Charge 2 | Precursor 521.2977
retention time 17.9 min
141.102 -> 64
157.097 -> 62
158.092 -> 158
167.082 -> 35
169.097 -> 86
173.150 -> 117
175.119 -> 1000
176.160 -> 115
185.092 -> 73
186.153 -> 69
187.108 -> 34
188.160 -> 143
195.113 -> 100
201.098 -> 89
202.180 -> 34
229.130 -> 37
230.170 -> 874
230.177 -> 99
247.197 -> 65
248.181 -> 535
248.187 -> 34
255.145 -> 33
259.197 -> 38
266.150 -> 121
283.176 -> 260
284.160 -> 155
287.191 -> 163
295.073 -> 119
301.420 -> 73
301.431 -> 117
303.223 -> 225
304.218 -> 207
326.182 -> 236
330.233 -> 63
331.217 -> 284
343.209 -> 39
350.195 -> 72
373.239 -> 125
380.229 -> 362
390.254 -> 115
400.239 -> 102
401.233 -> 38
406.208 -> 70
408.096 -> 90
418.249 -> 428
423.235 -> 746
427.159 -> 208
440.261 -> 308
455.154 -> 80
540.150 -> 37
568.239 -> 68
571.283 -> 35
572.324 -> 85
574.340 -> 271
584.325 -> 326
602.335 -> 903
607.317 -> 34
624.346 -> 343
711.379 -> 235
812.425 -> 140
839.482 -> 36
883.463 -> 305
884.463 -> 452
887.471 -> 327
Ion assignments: 175.119 is y1 +R; 343.209 is y3 +PA; 440.261 is y4 +P; 624.346 is y6 +PS; 711.379 is y7 +S; 331.217 is b1 +[+229.1629]-T; 418.249 is b2 +S; 602.335 is b4 +PS; 158.092 is y1-NH3; 229.130 is y2-NH3; 326.182 is y3-NH3; 423.235 is y4-NH3; 255.145 is y5-H2O^2; 607.317 is y6-NH3; 400.239 is b2-H2O; 584.325 is b4-H2O; 303.223 is a1; 390.254 is a2; 574.340 is a4; 141.102 is int PA-CO; 157.097 is int SP-CO; 167.082 is int SP-H2O; 169.097 is int PA; 185.092 is int SP; 195.113 is int PP; 266.150 is int PPA; 230.170 is intact tag
Proposed peptide: [+229.1629]-TSPSPPAR (confidence 95%)
Mods: a TMT 6/10/11-plex tag on the N-terminus
Molecular formula: C42[13C]4H77N12[15N]O14
Explained intensity: 59%
Backbone bonds with an ion: 5 of 7
Protein: Coiled-coil domain-containing protein 177 (Ccdc177, Q3UHB8)
Taxon: Mus musculus
Measured neutral mass: 1040.581 Da

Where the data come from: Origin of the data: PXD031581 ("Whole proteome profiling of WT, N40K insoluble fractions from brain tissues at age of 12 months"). The specimen is from Mus musculus. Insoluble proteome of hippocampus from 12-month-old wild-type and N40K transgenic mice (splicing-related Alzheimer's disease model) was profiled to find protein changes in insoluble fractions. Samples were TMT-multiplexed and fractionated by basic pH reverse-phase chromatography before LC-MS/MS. Hippocampus extracted with RIPA; insoluble pellet in 8 M urea/2% SDS, in-gel digestion, TMT labeling, basic pH RP-HPLC into 80 fractions, 2.5 h C18 nanoLC gradient, Q Exactive HF data-dependent MS/MS. The sample: run type: fraction series; material: hippocampus; time: 12 months of age; extract: RIPA-insoluble fraction (8 M urea, 2% SDS); tmt mix: wild type and N40K transgenic; fraction: 28. Protease: trypsin. Instrument: Q Exactive HF (fragmentation by HCD).